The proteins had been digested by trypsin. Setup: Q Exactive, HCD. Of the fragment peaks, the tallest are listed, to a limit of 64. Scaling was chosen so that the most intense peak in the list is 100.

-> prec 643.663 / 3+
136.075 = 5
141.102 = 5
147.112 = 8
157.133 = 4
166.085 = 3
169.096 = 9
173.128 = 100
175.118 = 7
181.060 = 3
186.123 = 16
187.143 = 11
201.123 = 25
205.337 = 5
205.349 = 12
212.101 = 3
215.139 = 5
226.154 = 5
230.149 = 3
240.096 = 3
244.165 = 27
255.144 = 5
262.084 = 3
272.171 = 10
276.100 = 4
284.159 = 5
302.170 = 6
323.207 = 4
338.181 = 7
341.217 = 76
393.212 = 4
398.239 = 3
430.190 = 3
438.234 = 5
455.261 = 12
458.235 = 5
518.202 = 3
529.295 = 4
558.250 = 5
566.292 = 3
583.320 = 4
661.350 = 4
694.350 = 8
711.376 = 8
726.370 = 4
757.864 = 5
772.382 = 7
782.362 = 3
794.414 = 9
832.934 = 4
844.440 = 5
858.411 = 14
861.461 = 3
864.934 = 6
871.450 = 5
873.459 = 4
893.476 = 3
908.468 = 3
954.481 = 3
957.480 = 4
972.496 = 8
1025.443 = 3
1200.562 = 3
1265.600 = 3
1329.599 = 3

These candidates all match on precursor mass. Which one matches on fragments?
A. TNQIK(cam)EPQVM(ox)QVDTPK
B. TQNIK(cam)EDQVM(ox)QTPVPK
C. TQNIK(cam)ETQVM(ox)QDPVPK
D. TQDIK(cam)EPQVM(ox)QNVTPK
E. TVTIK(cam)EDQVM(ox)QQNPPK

Answer: E

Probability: 0.90
Identified fragments: 147.112 is y1; 173.128 is a2; 187.143 is int(TI-CO); 201.123 is b2; 212.101 is int(NP); 215.139 is int(TI); 226.154 is y2-H2O; 244.165 is y2; 276.100 is int(M(ox)Q); 284.159 is b3-H2O; 302.170 is b3; 323.207 is y3-H2O; 341.217 is y3; 430.190 is int(K(cam)ED); 438.234 is y4-NH3; 455.261 is y4; 518.202 is int(M(ox)QQN); 529.295 is int(TIK(cam)E); 558.250 is int(K(cam)EDQ); 566.292 is y5-NH3; 583.320 is y5; 694.350 is y6-NH3; 711.376 is y6; 757.864 is y12^2+; 794.414 is y7-CH4SO; 832.934 is y14-CH4SO^2+; 844.440 is b7; 858.411 is y7; 864.934 is y14^2+; 893.476 is y8-CH4SO; 954.481 is b8-H2O; 957.480 is y8; 972.496 is b8; 1200.562 is y10; 1265.600 is y11-CH4SO; 1329.599 is y11